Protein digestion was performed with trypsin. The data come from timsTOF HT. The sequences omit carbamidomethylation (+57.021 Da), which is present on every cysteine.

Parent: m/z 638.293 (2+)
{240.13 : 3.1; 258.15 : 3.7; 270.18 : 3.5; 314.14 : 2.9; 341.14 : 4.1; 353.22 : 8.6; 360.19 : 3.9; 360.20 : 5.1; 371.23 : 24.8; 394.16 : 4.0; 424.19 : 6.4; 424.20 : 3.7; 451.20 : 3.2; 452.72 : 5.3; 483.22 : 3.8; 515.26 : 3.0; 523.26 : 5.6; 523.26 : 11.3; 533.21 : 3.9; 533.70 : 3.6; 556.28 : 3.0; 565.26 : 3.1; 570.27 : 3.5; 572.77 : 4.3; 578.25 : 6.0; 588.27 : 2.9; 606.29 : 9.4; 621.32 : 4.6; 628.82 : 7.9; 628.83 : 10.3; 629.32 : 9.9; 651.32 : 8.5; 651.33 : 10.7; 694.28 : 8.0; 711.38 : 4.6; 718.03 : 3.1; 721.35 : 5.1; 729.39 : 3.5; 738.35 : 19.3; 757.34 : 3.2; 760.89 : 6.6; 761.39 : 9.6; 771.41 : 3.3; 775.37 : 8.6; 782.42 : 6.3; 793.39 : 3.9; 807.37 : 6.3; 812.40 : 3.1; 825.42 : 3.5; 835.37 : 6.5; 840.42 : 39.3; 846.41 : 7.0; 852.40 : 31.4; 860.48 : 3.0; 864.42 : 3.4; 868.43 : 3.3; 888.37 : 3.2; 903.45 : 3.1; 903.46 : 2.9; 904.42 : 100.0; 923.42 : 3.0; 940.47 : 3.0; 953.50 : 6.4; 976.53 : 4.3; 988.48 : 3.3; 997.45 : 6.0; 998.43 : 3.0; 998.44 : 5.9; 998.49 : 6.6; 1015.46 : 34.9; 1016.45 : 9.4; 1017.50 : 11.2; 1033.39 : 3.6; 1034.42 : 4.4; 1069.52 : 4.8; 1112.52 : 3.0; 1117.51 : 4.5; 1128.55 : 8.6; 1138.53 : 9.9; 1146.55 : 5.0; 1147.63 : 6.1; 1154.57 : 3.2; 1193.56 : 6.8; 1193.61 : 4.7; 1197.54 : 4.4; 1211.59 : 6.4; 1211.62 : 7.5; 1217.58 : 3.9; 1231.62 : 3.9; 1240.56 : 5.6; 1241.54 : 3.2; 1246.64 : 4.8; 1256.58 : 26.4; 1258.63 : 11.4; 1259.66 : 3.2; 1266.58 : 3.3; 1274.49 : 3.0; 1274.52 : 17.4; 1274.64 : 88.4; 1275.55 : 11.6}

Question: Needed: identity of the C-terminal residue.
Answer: R = arginine.

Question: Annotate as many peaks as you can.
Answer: {"360.20": "y3 +ANR", "523.26": "y4 +Y", "651.32": "y5 +Q", "738.35": "y6 +S", "852.40": "y7 +N", "1015.46": "y8 +Y", "1128.55": "y9 +L", "424.19": "b3 +M[Oxidation]LY", "835.37": "y7-NH3", "997.45": "y8-H2O", "998.44": "y8-NH3", "360.19": "b3-CH4SO", "923.42": "b8-CH4SO"}

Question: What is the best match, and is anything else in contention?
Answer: M[Oxidation]LYNSQYANR
Assignment confidence: 99%

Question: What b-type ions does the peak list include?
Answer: b3.